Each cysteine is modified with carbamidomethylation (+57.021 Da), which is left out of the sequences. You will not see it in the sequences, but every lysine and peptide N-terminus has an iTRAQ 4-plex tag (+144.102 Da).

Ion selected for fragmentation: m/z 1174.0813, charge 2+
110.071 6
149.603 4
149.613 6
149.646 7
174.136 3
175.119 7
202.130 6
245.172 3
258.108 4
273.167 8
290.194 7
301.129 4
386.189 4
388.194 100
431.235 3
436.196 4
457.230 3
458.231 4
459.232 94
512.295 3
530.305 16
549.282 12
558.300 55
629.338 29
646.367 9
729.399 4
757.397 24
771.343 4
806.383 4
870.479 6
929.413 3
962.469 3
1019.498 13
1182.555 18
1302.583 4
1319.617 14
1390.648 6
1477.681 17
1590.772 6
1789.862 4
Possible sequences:
* GADAVAQISAHYGGVQEICTR (0.99)
PTMs: only the fixed ones; Calculated monoisotopic mass: 2346.1508 Da; Precursor mass error: -1.2 ppm; Matched intensity: 90%; Bonds covered: 17 of 20; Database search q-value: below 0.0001; From protein: Plasma membrane calcium-transporting ATPase 4 (Atp2b4, Q6Q477); Location: 37-57; Measured neutral mass: 2346.148 Da
Peak labels:
110.071 6 Imm-H
149.603 4 unassigned
149.613 6 unassigned
149.646 7 unassigned
174.136 3 a1
175.119 7 y1
202.130 6 b1
245.172 3 a2
258.108 4 QE internal
273.167 8 b2
290.194 7 unassigned
301.129 4 HY internal
386.189 4 unassigned
388.194 100 b3
431.235 3 a4
436.196 4 y3
457.230 3 unassigned
458.231 4 unassigned
459.232 94 b4
512.295 3 unassigned
530.305 16 a5
549.282 12 y4
558.300 55 b5
629.338 29 b6
646.367 9 unassigned
729.399 4 a7
757.397 24 b7
771.343 4 unassigned
806.383 4 y6
870.479 6 b8
929.413 3 unassigned
962.469 3 y8
1019.498 13 y9
1182.555 18 y10
1302.583 4 y11-NH3
1319.617 14 y11
1390.648 6 y12
1477.681 17 y13
1590.772 6 y14
1789.862 4 y16

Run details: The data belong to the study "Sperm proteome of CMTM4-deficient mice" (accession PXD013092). The sample originates from Mus musculus. Experimental condition: material: sperm; itraq mix: Cmtm4 knockout and wild type. The protein sample was treated with trypsin for digestion. Source instrument: Q Exactive.